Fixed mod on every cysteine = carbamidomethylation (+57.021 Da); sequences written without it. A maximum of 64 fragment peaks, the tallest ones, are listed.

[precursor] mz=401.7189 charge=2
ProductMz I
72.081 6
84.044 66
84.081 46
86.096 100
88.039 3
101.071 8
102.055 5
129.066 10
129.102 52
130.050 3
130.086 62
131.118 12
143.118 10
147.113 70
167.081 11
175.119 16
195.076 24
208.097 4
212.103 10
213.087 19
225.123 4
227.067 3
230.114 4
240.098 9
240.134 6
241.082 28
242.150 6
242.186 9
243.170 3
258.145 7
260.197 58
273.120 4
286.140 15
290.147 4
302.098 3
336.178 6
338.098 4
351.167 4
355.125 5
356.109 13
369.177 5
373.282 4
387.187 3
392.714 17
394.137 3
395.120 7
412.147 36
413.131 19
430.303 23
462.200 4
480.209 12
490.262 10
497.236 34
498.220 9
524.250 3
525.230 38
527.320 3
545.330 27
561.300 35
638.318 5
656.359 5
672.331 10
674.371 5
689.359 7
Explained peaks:
imm(E-H2O)	84.044
imm(K-NH3)	84.081
imm(L/I)	86.096
imm(D)	88.039
a1	101.071
imm(E)	102.055
y1-H2O	129.102
y1-NH3	130.086
y1	147.113
a2	230.114
b2-H2O	240.098
b2-NH3	241.082
y2-H2O	242.186
y2-NH3	243.170
y2	260.197
internal DGI	286.140
internal EDG	302.098
b3-H2O	355.125
b3-NH3	356.109
y3	373.282
parent-H2O 2+	392.714
b4-H2O	412.147
b4-NH3	413.131
y4	430.303
b5-H2O	525.230
y5-H2O	527.320
y5	545.330
b6-H2O	638.318
y6-H2O	656.359
y6	674.371
Best candidate: QEDGILK - almost certain, 99%
Modified residues: none; Molecular formula: C34H59N9O13; Monoisotopic mass: 801.4232 Da; Bond coverage: 6 of 6; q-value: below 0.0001; Measured neutral mass: 801.423 Da

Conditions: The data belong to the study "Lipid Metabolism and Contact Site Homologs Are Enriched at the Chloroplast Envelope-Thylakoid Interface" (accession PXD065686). The sample was taken from Lathyrus oleraceus. Sample conditions: material: chloroplast membrane fraction; extract: sucrose gradient membrane fraction, in-gel tryptic digest. Cleaved with trypsin. The peptides were measured on Orbitrap Eclipse.